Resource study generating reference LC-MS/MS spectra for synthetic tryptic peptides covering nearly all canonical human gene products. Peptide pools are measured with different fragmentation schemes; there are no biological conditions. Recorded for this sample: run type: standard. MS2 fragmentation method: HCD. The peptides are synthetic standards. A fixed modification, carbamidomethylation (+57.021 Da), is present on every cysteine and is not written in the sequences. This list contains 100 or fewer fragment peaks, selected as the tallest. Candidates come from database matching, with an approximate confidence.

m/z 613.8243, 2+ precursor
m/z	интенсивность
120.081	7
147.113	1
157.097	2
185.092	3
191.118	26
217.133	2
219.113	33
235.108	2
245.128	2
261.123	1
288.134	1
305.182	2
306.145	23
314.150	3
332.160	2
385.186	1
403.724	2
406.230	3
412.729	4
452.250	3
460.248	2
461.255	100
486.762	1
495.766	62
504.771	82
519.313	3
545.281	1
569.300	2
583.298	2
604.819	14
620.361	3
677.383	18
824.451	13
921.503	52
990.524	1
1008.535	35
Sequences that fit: {"AFSPFGTITSAK": 0.99}
PTMs: none; Formula: C57H87N13O17; Mass error: -0.2 ppm; Stretches of unproven order: A1-F2, S10-A11
Ions assigned:
y1	147.113
y3	305.182
y4	406.230
y5	519.313
y6	620.361
y7	677.383
y8	824.451
y8(2+)	412.729
y9	921.503
y9(2+)	461.255
y10	1008.535
y10(2+)	504.771
b2	219.113
b3	306.145
y8-H2O(2+)	403.724
y9-H2O(2+)	452.250
y10-H2O	990.524
y10-H2O(2+)	495.766
y11-H2O(2+)	569.300
b3-H2O	288.134
b4-H2O	385.186
a2	191.118
precursor-H2O(2+)	604.819
internal SP-CO	157.097
internal SP	185.092
internal PF-CO	217.133
internal FS	235.108
internal PF	245.128
internal FSP-H2O	314.150
internal FSP	332.160
imm F	120.081